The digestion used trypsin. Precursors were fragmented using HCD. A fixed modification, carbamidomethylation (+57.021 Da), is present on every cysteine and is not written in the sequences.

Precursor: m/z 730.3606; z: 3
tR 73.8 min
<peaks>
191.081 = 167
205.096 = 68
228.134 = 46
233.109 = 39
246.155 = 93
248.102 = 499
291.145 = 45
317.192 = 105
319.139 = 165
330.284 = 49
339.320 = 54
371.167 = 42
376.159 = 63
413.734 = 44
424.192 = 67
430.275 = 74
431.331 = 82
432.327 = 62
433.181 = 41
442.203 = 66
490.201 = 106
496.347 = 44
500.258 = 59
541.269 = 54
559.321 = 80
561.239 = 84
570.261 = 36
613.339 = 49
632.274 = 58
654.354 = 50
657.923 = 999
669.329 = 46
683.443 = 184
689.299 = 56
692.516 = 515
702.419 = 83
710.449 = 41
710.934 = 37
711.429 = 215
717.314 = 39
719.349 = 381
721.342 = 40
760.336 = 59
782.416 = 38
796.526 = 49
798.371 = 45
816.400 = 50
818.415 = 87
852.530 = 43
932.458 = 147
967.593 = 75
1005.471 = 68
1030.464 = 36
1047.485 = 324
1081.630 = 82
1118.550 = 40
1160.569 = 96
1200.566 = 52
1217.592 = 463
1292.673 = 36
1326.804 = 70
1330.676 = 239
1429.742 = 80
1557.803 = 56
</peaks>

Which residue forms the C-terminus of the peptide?
Arginine, written R.

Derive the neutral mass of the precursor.
Multiplying (m/z − 1.00728) by 3 gives a neutral mass of 2188.060 Da.

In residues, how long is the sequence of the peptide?
It contains 23 residues.

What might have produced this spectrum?
[+43.0058]-FGAGGGAAGAVLGIDNVCELAAR
Certainty: firm, 99%

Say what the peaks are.
191.081 b1, 228.134 int. GAV, 246.155 y2, 248.102 b2, 291.145 a3, 317.192 y3, 319.139 b3, 376.159 b4, 430.275 y4, 433.181 b5, 490.201 b6, 559.321 y5, 561.239 b7, 632.274 b8, 689.299 b9, 719.349 y6, 760.336 b10, 818.415 y7, 932.458 y8, 1030.464 y9-NH3, 1047.485 y9, 1160.569 y10, 1200.566 y11-NH3, 1217.592 y11, 1330.676 y12, 1429.742 y13, 1557.803 y15

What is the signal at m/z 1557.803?
The ion observed at m/z 1557.803 is y15. It represents the last 15 residues (GAVLGIDNVCELAAR), charge 1+.

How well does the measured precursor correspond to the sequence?
Calculated m/z: 730.3638; error: -4.3 ppm.